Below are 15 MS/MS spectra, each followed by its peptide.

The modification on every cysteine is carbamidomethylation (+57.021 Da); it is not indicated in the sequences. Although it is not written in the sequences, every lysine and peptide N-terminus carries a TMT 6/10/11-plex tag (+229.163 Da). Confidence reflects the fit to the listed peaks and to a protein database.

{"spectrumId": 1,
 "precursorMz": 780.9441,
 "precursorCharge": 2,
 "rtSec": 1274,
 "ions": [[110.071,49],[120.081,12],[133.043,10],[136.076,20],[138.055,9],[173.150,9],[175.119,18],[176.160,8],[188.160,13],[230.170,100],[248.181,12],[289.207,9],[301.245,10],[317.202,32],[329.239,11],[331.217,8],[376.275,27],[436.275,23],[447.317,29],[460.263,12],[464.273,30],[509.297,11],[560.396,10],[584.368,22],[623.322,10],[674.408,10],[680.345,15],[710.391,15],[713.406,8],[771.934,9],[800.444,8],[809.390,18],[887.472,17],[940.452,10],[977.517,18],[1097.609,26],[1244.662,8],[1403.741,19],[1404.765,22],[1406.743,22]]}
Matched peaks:
ion	m/z
y1 +K	376.275
y2 +A	447.317
y3 +H	584.368
y4 +E	713.406
y5 +S	800.444
y6 +S	887.472
y8 +PL	1097.609
y9 +F	1244.662
b1 +S	317.202
b2 +F	464.273
b4 +PL	674.408
b7 +SSE	977.517
a1	289.207
a2	436.275
p-H2O^2+	771.934
imm(H)	110.071
imm(F)	120.081
whole tag	230.170
Best hit: SFPLSSEHAK [near certain, 99%]

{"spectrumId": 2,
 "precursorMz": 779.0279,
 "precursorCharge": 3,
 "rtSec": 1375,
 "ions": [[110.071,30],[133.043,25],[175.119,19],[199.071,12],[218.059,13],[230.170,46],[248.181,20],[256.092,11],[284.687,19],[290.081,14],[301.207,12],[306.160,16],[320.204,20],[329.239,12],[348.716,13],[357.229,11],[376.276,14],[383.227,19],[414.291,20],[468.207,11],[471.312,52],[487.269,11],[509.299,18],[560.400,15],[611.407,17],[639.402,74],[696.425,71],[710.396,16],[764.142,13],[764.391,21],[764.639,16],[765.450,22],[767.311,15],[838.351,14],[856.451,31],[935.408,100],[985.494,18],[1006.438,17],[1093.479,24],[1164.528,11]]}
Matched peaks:
ion	m/z
y1 +R	175.119
y2 +M	306.160
y6	767.311
y7 +A	838.351
y8 +P	935.408
y8^2+	468.207
y9 +A	1006.438
y10 +S	1093.479
b1 +A	301.207
b2 +L	414.291
b3 +G	471.312
b5 +PA	639.402
b6 +G	696.425
b7 +C	856.451
b8 +E	985.494
a5	611.407
internal GC	218.059
internal CE	290.081
imm(C(cam))	133.043
whole tag	230.170
Best hit: ALGPAGCEADASAPATCAEMR [near certain, 99%]

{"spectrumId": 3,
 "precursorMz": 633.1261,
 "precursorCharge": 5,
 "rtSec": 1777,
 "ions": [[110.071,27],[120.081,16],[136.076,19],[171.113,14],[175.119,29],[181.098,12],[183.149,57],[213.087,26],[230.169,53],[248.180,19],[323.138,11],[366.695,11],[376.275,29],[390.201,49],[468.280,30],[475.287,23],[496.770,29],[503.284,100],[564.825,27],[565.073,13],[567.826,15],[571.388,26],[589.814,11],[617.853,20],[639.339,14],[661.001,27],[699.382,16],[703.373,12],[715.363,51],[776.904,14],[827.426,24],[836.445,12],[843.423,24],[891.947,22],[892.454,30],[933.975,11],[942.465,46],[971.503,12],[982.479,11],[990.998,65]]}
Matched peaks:
ion	m/z
y1 +R	175.119
y6	699.382
y7 +H	836.445
y8^2+ +R	496.770
y11^2+ +VAD	639.339
y12^2+ +Q	703.373
y13^2+ +F	776.904
y14^2+ +T	827.426
y15^2+ +E	891.947
y16^2+ +T	942.465
y17^2+ +P	990.998
y17^3+	661.001
b1 +C	390.201
b2 +L	503.284
b4 +PD	715.363
b5 +Q	843.423
y17-NH3^2+	982.479
a2	475.287
internal VA	171.113
internal PD	213.087
imm(H)	110.071
imm(F)	120.081
whole tag	230.169
y15^2+ iso1	892.454
Best hit: CLPDQQPIPTETFQVADRHPEVAQR [near certain, 99%]

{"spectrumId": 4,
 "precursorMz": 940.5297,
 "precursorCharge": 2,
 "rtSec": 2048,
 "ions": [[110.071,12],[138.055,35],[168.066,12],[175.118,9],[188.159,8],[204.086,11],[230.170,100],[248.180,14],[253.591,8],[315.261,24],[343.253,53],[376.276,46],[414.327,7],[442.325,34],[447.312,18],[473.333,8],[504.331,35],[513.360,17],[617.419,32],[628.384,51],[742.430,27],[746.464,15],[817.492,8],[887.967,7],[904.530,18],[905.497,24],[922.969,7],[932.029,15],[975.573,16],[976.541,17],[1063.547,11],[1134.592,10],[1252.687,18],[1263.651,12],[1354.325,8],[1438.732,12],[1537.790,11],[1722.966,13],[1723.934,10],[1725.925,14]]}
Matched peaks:
ion	m/z
y1 +K	376.276
y2 +A	447.312
y3 +G	504.331
y4 +L	617.419
y5 +E	746.464
y6 +A	817.492
y7 +S	904.530
y8 +A	975.573
y10 +NY	1252.687
y12 +AD	1438.732
y13 +V	1537.790
b1 +L	343.253
b2 +V	442.325
b3 +A	513.360
b4 +D	628.384
b5 +N	742.430
b6 +Y	905.497
b7 +A	976.541
b8 +S	1063.547
b9 +A	1134.592
b10 +E	1263.651
a1	315.261
a2	414.327
p-NH3^2+	932.029
whole tag	230.170
Best hit: LVADNYASAELGAK [near certain, 99%]

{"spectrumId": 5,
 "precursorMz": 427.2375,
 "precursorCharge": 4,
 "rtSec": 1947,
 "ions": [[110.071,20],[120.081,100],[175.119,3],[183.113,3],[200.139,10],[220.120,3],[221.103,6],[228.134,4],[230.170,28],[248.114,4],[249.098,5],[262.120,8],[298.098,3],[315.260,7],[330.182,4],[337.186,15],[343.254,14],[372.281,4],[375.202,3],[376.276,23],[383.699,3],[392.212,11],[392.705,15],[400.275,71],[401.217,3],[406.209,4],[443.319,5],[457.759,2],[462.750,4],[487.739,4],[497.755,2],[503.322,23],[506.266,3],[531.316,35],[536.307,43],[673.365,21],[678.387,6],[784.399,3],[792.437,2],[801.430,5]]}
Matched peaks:
ion	m/z
y1 +K	376.276
y2 +C	536.307
y3 +H	673.365
y3^2+	337.186
y4 +Q	801.430
y4^2+	401.217
y5^2+ +I	457.759
b1 +L	343.254
b2 +G	400.275
b3 +M	531.316
b4 +F	678.387
b5 +N	792.437
y4-NH3	784.399
y4-NH3^2+	392.705
y6-NH3^2+	506.266
a1	315.260
a2	372.281
a3	503.322
internal NI-CO	200.139
internal NI	228.134
internal FN	262.120
internal HC	298.098
internal FNI	375.202
imm(H)	110.071
imm(F)	120.081
whole tag	230.170
Best hit: LGMFNIQHCK [near certain, 99%]

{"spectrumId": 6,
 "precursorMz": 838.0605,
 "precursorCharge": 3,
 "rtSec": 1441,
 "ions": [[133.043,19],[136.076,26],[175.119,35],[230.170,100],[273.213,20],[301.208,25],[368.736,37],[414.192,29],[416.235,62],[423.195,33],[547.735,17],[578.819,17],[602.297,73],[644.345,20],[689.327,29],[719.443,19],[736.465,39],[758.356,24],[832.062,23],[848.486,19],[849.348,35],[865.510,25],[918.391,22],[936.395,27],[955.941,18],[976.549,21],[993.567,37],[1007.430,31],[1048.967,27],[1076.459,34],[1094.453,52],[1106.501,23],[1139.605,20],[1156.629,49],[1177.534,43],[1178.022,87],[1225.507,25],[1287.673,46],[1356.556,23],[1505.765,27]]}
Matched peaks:
ion	m/z
y1 +R	175.119
y4 +GKF	736.465
y4^2+	368.736
y5 +E	865.510
y6 +Q	993.567
y7 +Y	1156.629
y7^2+	578.819
y8 +M	1287.673
y8^2+	644.345
y10 +SM	1505.765
y14^2+	955.941
y16^2+ +GE	1048.967
y17^2+ +D	1106.501
b1 +A	301.208
b2 +D	416.235
b4 +GE	602.297
b5 +S	689.327
b6 +C	849.348
b7 +S	936.395
b8 +A	1007.430
b9 +S	1094.453
b10 +M	1225.507
b11 +M	1356.556
y4-NH3	719.443
y5-NH3	848.486
y6-NH3	976.549
y7-NH3	1139.605
b7-H2O	918.391
b9-H2O	1076.459
a1	273.213
p-H2O^3+	832.062
imm(C(cam))	133.043
imm(Y)	136.076
whole tag	230.170
Best hit: ADGESCSASMMYQEGKFR [near certain, 99%]

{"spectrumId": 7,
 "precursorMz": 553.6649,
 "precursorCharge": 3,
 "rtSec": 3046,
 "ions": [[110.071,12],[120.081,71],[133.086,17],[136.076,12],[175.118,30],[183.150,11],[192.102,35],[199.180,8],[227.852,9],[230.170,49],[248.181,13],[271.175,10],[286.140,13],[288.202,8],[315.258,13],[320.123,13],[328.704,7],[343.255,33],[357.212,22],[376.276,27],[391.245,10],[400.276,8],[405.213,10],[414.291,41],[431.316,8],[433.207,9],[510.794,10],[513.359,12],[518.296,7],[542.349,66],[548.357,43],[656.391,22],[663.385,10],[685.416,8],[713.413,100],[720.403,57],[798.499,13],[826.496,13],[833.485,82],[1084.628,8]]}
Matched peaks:
ion	m/z
y1 +R	175.118
y2 +I	288.202
y4 +FI	548.357
y5 +D	663.385
y6 +G	720.403
y7 +L	833.485
b1 +I	343.255
b2 +A	414.291
b3 +Q	542.349
b4 +N	656.391
b5 +G	713.413
b6 +I	826.496
y2-NH3	271.175
a1	315.258
a5	685.416
a6	798.499
internal LGD	286.140
internal GDF	320.123
internal LGDF	433.207
imm(F)	120.081
whole tag	230.170
Best hit: IAQNGILGDFIIR [near certain, 99%]

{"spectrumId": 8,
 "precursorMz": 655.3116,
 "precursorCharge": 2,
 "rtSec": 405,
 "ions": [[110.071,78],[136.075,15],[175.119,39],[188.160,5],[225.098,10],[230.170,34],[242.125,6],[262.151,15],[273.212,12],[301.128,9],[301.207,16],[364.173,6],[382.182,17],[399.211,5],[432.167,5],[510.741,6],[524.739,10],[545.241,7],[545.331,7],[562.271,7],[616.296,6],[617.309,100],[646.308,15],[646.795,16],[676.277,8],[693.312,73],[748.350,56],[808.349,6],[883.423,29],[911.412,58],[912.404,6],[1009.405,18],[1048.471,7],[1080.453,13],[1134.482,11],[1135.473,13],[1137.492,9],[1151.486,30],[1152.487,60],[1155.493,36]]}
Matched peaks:
ion	m/z
y1 +R	175.119
y2 +S	262.151
y3 +H	399.211
y4 +Y	562.271
y5 +M	693.312
b1 +A	301.207
b4 +SND	617.309
b5 +M	748.350
b6 +Y	911.412
b7 +H	1048.471
b7^2+	524.739
y3-NH3	382.182
y4-NH3	545.241
a1	273.212
a6	883.423
p-H2O^2+	646.308
p-NH3^2+	646.795
internal HS	225.098
internal YH	301.128
internal MYH	432.167
imm(H)	110.071
imm(Y)	136.075
whole tag	230.170
Best hit: ASNDMYHSR [near certain, 99%]

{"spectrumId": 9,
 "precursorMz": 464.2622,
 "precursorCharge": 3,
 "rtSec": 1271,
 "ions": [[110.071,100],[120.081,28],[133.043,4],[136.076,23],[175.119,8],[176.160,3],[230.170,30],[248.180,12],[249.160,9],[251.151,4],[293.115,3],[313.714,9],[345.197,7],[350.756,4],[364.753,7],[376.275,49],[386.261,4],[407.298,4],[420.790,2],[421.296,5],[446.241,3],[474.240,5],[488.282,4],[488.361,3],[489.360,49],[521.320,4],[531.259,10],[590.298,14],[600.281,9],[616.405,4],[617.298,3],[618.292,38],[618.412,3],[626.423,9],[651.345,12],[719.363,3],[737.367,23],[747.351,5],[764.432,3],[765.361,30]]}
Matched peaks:
ion	m/z
y1 +K	376.275
y2 +L	489.360
y3 +H	626.423
y3^2+	313.714
b1 +D	345.197
b2 +E	474.240
b3 +G	531.259
b4 +S	618.292
b5 +F	765.361
b4-H2O	600.281
b5-H2O	747.351
a2	446.241
a4	590.298
a5	737.367
internal HL	251.151
imm(H)	110.071
imm(F)	120.081
whole tag	230.170
Best hit: DEGSFHLK [near certain, 99%]

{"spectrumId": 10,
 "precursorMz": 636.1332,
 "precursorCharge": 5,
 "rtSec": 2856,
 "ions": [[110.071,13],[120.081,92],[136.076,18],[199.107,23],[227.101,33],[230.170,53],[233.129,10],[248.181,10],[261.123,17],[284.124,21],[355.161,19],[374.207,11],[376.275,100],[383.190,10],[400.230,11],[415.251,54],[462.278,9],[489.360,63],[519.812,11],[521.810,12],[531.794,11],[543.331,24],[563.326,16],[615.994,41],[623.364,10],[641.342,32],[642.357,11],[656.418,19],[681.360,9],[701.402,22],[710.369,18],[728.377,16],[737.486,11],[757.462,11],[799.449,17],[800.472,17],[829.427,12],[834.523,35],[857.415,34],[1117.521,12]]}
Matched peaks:
ion	m/z
y1 +K	376.275
y2 +L	489.360
y4 +TF	737.486
y5 +P	834.523
b3 +GAG	415.251
b5 +PE	641.342
b6 +S	728.377
b7 +E	857.415
b9 +PY	1117.521
b6-H2O	710.369
a7	829.427
internal TP	199.107
internal PE	227.101
internal PY-CO	233.129
internal PY	261.123
internal GPE	284.124
internal PEQ	355.161
internal PYI	374.207
internal PEGV	383.190
imm(F)	120.081
imm(Y)	136.076
whole tag	230.170
Best hit: GAGPESEPYIFQTPEGVPEQPTFLK [very likely, 90%]

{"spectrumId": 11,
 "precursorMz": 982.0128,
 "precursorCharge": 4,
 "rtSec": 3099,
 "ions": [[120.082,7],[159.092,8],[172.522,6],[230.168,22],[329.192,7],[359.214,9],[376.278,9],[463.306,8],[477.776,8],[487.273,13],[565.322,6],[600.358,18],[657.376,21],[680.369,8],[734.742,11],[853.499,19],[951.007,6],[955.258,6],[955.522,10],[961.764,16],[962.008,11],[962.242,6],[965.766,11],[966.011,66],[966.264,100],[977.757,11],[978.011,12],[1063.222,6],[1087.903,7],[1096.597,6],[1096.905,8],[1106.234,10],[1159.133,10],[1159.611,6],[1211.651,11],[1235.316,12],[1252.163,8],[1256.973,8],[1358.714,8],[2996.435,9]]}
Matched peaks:
ion	m/z
y1 +K	376.278
y2 +S	463.306
y12^2+	955.522
y13^3+ +E	680.369
b1 +E	359.214
b2 +Q	487.273
b3 +L	600.358
b4 +G	657.376
b6 +PV	853.499
b9 +TQE	1211.651
b10 +F	1358.714
p-CH4SO^4+	966.011
p-NH3^4+	977.757
imm(F)	120.082
imm(W)	159.092
p-CH4SO^4+ iso1	966.264
p-NH3^4+ iso1	978.011
Best hit: EQLGPVTQEFWDNLEKETEGLRQEM(ox)SK [very likely, 90%]

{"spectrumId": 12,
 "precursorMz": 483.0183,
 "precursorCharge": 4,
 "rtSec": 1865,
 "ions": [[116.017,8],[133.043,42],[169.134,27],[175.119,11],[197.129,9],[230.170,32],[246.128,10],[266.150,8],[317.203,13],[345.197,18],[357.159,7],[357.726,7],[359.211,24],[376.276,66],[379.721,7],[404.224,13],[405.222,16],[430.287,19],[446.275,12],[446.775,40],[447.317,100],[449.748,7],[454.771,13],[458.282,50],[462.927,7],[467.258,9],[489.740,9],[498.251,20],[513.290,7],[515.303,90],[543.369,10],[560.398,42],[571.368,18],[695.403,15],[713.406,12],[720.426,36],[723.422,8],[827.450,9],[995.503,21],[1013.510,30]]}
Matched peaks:
ion	m/z
y1 +K	376.276
y2 +A	447.317
y3 +L	560.398
y4 +C	720.426
b1 +E	359.211
b2 +V	458.282
b3 +G	515.303
b5 +PT	713.406
b6 +N	827.450
b8 +AD	1013.510
y3-NH3	543.369
b8-H2O	995.503
a2	430.287
internal PV-CO	169.134
internal PV	197.129
internal PVC	357.159
imm(C(cam))	133.043
whole tag	230.170
Best hit: EVGPTNADPVCLAK [near certain, 99%]

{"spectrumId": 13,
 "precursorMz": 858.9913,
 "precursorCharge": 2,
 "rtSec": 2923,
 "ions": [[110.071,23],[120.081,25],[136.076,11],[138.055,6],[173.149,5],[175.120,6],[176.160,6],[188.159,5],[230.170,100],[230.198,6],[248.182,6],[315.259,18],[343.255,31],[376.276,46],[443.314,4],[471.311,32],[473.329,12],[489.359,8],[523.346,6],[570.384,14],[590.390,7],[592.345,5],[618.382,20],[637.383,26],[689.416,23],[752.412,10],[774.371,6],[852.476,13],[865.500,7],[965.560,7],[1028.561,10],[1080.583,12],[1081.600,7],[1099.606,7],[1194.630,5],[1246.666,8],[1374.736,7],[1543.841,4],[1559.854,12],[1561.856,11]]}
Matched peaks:
ion	m/z
y1 +K	376.276
y2 +F	523.346
y3 +N	637.383
y4 +D	752.412
y5 +L	865.500
y6 +Y	1028.561
y7 +A	1099.606
y8 +F	1246.666
y9 +Q	1374.736
b1 +L	343.255
b2 +Q	471.311
b3 +F	618.382
b4 +A	689.416
b5 +Y	852.476
b6 +L	965.560
b7 +D	1080.583
b8 +N	1194.630
y7-H2O	1081.600
a1	315.259
a2	443.314
a3	590.390
imm(F)	120.081
imm(Y)	136.076
whole tag	230.170
Best hit: LQFAYLDNFK [near certain, 99%]

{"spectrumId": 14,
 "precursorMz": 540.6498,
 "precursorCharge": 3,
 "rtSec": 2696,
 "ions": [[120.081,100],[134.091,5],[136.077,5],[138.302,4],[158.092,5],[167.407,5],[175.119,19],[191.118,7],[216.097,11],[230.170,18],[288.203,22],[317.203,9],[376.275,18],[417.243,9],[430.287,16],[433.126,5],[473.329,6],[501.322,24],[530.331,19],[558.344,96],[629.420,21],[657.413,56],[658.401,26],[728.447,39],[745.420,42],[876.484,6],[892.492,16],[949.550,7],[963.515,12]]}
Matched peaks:
ion	m/z
y1 +R	175.119
y2 +L	288.203
y3 +E	417.243
y4 +L	530.331
y6 +SQ	745.420
y7 +F	892.492
y8 +A	963.515
b1 +S	317.203
b2 +L	430.287
b3 +A	501.322
b4 +G	558.344
b5 +V	657.413
b6 +A	728.447
y1-NH3	158.092
a3	473.329
a5	629.420
internal SQ	216.097
imm(F)	120.081
whole tag	230.170
Best hit: SLAGVAFSQLELR [near certain, 99%]

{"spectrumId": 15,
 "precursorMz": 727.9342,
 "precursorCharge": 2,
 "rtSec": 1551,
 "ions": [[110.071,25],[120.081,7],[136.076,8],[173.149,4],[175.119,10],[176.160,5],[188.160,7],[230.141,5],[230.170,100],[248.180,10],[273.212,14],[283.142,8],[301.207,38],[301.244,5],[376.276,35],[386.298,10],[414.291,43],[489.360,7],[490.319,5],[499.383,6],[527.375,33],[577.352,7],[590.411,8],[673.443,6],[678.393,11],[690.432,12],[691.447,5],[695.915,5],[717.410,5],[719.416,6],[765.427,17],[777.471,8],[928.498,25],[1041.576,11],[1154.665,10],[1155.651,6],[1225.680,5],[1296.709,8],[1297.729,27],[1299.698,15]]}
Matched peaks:
ion	m/z
y1 +K	376.276
y2 +N	490.319
y3 +S	577.352
y4 +T	678.393
y5 +S	765.427
y6 +Y	928.498
y7 +I	1041.576
y8 +L	1154.665
b1 +A	301.207
b2 +L	414.291
b3 +I	527.375
b4 +Y	690.432
b5 +S	777.471
a1	273.212
a2	386.298
a3	499.383
p-NH3^2+	719.416
imm(Y)	136.076
whole tag	230.170
Best hit: ALIYSTSNK [near certain, 99%]

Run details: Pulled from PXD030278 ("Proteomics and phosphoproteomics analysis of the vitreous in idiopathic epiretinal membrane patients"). Sampled organism(s): Homo sapiens. Conditions of this sample: material: vitreous humor. Proteins were subjected to digestion with trypsin. The fragmentation method was HCD, and the measurements were made on Orbitrap Exploris 480.